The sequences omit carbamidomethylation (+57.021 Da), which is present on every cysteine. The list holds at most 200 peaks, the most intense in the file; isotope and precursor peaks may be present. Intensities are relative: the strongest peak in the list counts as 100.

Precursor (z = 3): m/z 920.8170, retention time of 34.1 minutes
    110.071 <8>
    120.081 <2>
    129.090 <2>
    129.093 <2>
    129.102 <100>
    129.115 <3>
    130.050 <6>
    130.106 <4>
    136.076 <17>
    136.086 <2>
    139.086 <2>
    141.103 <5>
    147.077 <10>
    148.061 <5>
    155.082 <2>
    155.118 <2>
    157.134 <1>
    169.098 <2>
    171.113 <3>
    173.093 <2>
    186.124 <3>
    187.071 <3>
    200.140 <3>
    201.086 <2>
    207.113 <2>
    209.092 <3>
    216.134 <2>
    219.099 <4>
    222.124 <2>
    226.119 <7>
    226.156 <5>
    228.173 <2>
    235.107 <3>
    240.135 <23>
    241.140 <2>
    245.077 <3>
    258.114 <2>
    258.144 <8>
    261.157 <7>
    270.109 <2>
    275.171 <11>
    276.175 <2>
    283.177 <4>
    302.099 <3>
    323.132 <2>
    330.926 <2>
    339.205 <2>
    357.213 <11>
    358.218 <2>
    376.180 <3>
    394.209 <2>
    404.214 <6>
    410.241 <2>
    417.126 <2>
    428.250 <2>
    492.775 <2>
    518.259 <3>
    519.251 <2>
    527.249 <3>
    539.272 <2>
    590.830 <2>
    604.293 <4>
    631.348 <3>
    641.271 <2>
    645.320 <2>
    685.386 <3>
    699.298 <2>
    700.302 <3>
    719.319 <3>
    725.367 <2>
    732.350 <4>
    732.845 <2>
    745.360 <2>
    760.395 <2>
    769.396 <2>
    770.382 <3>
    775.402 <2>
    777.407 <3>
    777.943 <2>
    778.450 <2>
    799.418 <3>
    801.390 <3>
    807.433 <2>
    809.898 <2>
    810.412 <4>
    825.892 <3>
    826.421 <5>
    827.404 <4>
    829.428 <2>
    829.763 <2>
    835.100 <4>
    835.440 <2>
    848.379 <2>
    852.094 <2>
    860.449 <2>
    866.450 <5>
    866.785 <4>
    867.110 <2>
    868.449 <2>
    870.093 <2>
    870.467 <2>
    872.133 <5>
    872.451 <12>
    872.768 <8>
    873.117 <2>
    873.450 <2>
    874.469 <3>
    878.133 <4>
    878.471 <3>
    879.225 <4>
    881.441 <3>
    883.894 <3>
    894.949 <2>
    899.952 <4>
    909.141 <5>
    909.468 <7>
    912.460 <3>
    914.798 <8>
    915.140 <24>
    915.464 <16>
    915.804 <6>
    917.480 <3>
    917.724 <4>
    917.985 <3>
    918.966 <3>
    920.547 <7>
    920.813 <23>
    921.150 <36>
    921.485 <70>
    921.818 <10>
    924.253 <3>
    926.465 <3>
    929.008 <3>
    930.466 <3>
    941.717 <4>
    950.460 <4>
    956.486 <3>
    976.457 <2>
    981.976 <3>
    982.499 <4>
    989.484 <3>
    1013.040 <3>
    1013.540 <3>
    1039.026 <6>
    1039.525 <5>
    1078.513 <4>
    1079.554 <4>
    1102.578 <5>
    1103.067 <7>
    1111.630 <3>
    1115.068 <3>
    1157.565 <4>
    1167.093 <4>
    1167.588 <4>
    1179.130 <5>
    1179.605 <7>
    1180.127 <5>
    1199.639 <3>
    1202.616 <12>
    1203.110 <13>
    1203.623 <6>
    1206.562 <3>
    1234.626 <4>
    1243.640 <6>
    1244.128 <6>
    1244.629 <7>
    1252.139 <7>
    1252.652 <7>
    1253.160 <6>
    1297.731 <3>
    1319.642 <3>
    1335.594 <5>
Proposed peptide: EKVAEKLEALSVKEETKEDAEEKQ (almost certain)
PTMs: none | Calculated mass: 2759.4076 Da | Share of listed intensity explained: 41% | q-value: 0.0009 | Protein match: Ran-specific GTPase-activating protein (RANBP1, P43487) | Residues: 178-201 | Species: Homo sapiens | Observed mass: 2759.429 Da | Stretches of unproven order: E1-K2, E8-L10, S11-V12, E15-T16, A20-E21
Peak annotations: y1-NH3+ at 130.050, y1+ at 147.077, b2-H2O+ at 240.135, b2-H2O+ iso1 at 241.140, b2+ at 258.144, y2+ at 275.171, y2+ iso1 at 276.175, b3-H2O+ at 339.205, b3+ at 357.213, b3+ iso1 at 358.218, y3+ at 404.214, b4-H2O+ at 410.241, b4+ at 428.250, b11-H2O++ at 590.830, y5+ at 604.293, b6+ at 685.386, y6+ at 719.319, y12++ at 732.350, y12++ iso1 at 732.845, b14++ at 777.943, b14++ iso1 at 778.450, y22+++ at 835.100, y22+++ iso1 at 835.440, y7+ at 848.379, p-H2O+++ at 914.798, p-NH3+++ at 915.140, p+++ at 920.813, p+++ iso1 at 921.150, p+++ iso2 at 921.485, p+++ iso3 at 921.818, y8+ at 976.457, y17++ at 981.976, b18-NH3++ at 1013.040, b18-NH3++ iso1 at 1013.540, y19++ at 1102.578, b10+ at 1111.630, y20++ at 1167.093, y20++ iso1 at 1167.588, b21++ at 1179.130, y21++ at 1202.616, y21++ iso1 at 1203.110, y10+ at 1206.562, b22-H2O++ at 1234.626, b22++ at 1243.640, y22++ at 1252.139, b12+ at 1297.731, y11+ at 1335.594

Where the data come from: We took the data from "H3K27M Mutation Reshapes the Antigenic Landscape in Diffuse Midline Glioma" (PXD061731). Origin (species): Homo sapiens. Sample conditions: strain: BT245; material: cells; genotype: H3K27M knockout (mutant H3F3A allele disrupted); health: diffuse midline glioma, H3K27-altered; treatment: untreated; medium: tumour stem medium; extract: HLA class I immunoprecipitation (W6/32). Protease treatment was omitted before the peptides were measured. The mass spectrometer used was Orbitrap Exploris 480, with HCD as the fragmentation method.